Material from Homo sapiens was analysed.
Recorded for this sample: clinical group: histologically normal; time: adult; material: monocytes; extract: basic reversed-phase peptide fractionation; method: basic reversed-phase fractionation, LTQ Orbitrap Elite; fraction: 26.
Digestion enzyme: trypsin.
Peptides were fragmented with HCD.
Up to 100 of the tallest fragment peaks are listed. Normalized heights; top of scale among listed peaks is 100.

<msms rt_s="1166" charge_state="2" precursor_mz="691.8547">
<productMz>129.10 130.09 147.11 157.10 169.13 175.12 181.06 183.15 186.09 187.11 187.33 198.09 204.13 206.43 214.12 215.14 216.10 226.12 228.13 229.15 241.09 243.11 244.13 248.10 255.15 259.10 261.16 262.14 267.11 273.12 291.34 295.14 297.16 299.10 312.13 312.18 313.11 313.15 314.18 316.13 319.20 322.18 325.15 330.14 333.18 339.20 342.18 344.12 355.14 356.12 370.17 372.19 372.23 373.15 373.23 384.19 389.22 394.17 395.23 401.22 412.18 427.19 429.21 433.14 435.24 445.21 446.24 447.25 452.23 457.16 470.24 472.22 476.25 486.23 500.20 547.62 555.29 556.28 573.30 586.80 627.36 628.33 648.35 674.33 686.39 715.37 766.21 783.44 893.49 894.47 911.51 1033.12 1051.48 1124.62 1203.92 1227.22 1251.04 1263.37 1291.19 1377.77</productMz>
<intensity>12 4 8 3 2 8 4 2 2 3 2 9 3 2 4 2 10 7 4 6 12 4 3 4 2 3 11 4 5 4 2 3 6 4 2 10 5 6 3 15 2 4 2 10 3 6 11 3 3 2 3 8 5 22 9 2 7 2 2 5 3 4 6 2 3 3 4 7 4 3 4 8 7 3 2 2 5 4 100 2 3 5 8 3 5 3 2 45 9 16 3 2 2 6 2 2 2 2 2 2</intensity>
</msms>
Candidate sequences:
  (+43.01)-SQGGVQPIPSQGGK | 99%
Source protein: Constitutive coactivator of PPAR-gamma-like protein 1 (FAM120A, Q9NZB2)
Observed mass: 1381.695 Da
Residues whose order the peaks leave open: S1-Q2
Assignments:
129.10 → y1-H2O
130.09 → y1-NH3
147.11 → y1
157.10 → int(GV)
186.09 → int(QG)
187.11 → y2-NH3
198.09 → int(SQ-H2O)
204.13 → y2
214.12 → int(GGV)
216.10 → int(SQ)
226.12 → int(QP)
228.13 → int(VQ)
241.09 → b2-H2O
243.11 → int(QGG)
244.13 → y3-NH3
259.10 → b2
261.16 → y3
273.12 → int(SQG)
295.14 → int(PSQ-H2O)
299.10 → b3-NH3
313.15 → int(PSQ)
316.13 → b3
330.14 → int(SQGG)
339.20 → int(QPI)
342.18 → int(QGGV)
355.14 → b4-H2O
356.12 → b4-NH3
370.17 → int(PSQG)
372.19 → y4-NH3
373.15 → b4
389.22 → y4
395.23 → int(PIPS)
427.19 → int(PSQGG)
447.25 → y9-H2O++
472.22 → b5
476.25 → y5
555.29 → y6-H2O
556.28 → y6-NH3
573.30 → y6
686.39 → y7
783.44 → y8
893.49 → y9-H2O
894.47 → y9-NH3